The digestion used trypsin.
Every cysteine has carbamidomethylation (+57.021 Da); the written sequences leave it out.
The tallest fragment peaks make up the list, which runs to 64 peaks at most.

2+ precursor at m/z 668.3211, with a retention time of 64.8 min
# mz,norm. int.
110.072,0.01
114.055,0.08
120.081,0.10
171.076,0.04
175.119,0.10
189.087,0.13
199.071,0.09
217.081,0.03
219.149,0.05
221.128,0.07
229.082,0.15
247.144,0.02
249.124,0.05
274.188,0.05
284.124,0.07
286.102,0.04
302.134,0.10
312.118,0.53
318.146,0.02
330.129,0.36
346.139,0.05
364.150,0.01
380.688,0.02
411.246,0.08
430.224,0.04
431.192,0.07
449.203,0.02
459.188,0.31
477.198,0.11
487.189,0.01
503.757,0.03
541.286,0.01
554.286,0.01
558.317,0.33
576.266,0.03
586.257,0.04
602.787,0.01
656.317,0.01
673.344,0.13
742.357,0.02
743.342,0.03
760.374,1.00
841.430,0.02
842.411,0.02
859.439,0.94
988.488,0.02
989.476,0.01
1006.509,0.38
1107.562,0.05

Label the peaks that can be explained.
  110.072 imm H
  114.055 b1
  120.081 imm F
  175.119 y1
  189.087 internal-DT-CO
  199.071 internal-DT-H2O
  217.081 internal-DT
  219.149 internal-FV-CO
  221.128 internal-TF-CO
  229.082 b2
  247.144 internal-FV
  249.124 internal-TF
  274.188 y2
  302.134 a3
  312.118 b3-H2O
  330.129 b3
  346.139 internal-DTF-H2O
  364.150 internal-DTF
  380.688 y6^2+
  411.246 y3
  430.224 y7^2+
  449.203 a4
  459.188 b4-H2O
  477.198 b4
  503.757 y8^2+
  541.286 y4-NH3
  554.286 y9^2+
  558.317 y4
  576.266 b5
  602.787 y10-H2O^2+
  656.317 y5-NH3
  673.344 y5
  742.357 y6-H2O
  743.342 y6-NH3
  760.374 y6
  841.430 y7-H2O
  842.411 y7-NH3
  859.439 y7
  989.476 y8-NH3
  1006.509 y8
  1107.562 y9

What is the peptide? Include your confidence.
(ac)-ADTFVSDFHVR
Certainty: 99%

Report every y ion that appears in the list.
y1, y2, y3, y4, y5, y6, y7, y8 and y9.

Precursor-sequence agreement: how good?
Computed m/z 668.3200, giving +1.6 ppm error.